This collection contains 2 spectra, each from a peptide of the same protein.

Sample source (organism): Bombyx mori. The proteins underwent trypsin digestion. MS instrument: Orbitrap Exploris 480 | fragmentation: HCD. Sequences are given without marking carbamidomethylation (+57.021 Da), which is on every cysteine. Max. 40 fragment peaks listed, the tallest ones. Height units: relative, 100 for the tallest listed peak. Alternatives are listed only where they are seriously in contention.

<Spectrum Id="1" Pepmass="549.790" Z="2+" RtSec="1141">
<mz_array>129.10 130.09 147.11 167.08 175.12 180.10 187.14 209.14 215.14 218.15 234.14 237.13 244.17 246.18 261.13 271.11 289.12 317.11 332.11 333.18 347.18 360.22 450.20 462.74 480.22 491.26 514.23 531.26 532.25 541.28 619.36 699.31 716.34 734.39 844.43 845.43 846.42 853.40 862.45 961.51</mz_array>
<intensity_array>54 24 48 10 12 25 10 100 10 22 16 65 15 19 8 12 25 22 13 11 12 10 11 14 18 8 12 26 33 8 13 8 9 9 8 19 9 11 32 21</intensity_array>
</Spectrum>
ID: HVQDKMNVK (prob. 0.99)
Matched peaks: 147.11: y1 | 246.18: y2 | 360.22: y3 | 491.26: y4 | 619.36: y5 | 734.39: y6 | 862.45: y7 | 961.51: y8 | 237.13: b2 | 480.22: b4 | 853.40: b7 | 129.10: y1-H2O | 130.09: y1-NH3 | 844.43: y7-H2O | 347.18: b3-H2O | 209.14: a2 | 541.28: prec-NH3++

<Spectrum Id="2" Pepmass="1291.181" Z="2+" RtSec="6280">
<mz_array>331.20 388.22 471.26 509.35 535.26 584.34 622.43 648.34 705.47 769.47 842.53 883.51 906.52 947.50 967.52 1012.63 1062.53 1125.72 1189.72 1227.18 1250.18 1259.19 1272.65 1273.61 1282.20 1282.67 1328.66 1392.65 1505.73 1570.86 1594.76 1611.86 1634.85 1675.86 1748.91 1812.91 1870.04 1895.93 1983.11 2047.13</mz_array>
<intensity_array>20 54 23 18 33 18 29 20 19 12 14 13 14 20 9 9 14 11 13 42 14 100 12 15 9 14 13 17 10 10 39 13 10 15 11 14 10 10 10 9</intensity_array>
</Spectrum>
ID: KPVALLM[Oxidation]HGLLGSADDWLLM[Oxidation]GPSK (prob. 0.99)
Matched peaks: 331.20: y3 | 388.22: y4 | 535.26: y5 | 648.34: y6 | 947.50: y8 | 1062.53: y9 | 1392.65: y13 | 1505.73: y14 | 1812.91: y17 | 509.35: b5 | 622.43: b6 | 769.47: b7 | 906.52: b8 | 1189.72: b11 | 1634.85: b16 | 967.52: b18++ | 471.26: y5-CH4SO | 584.34: y6-CH4SO | 883.51: y8-CH4SO | 1328.66: y13-CH4SO | 1748.91: y17-CH4SO | 1895.93: y18-CH4SO | 705.47: b7-CH4SO | 1012.63: b10-CH4SO | 1125.72: b11-CH4SO | 1570.86: b16-CH4SO | 1983.11: b19-CH4SO | 1259.19: prec-CH4SO++ | 1282.67: prec-NH3++

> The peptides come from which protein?
Egg-specific protein (693022, Q17219).

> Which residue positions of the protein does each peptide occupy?
HVQDKMNVK (97-105), KPVALLMHGLLGSADDWLLMGPSK (233-256).

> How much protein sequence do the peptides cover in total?
In residues: 33 of 559, or 6%.